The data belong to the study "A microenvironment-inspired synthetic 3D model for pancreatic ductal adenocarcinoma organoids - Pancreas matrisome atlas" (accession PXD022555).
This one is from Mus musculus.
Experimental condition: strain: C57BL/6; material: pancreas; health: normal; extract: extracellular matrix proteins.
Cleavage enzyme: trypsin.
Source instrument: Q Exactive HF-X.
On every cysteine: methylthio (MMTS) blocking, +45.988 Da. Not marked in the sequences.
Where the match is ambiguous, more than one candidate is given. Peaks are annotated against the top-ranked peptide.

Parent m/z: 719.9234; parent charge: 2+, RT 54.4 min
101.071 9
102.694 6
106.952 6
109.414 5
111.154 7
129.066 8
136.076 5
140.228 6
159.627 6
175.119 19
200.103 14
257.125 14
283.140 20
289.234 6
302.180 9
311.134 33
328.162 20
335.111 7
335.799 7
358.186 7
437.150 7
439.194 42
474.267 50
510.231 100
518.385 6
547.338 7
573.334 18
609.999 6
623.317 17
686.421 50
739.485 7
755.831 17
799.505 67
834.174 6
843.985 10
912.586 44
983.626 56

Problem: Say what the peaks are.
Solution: 101.071 -> a1+ | 129.066 -> internal AG | 175.119 -> y1+ | 200.103 -> b2+ | 257.125 -> b3+ | 311.134 -> b4-NH3+ | 328.162 -> b4+ | 439.194 -> b5-NH3+ | 474.267 -> y4+ | 510.231 -> b6-NH3+ | 547.338 -> y10-H2O++ | 573.334 -> y5+ | 623.317 -> b7-NH3+ | 686.421 -> y6+ | 799.505 -> y7+ | 912.586 -> y8+ | 983.626 -> y9+

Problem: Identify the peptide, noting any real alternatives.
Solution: QAGAQALILVGLER, 99%

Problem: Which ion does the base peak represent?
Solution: The signal at m/z 510.231 is annotated b6-NH3+: the first 6 residues (QAGAQA), charge 1+ after loss of ammonia.

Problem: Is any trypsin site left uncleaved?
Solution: No, none.

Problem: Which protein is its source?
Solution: Collagen alpha-3(VI) chain (Col6a3, E9PWQ3), residues 1968 to 1981.

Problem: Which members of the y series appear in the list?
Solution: y1, y4, y5, y6, y7, y8 and y9.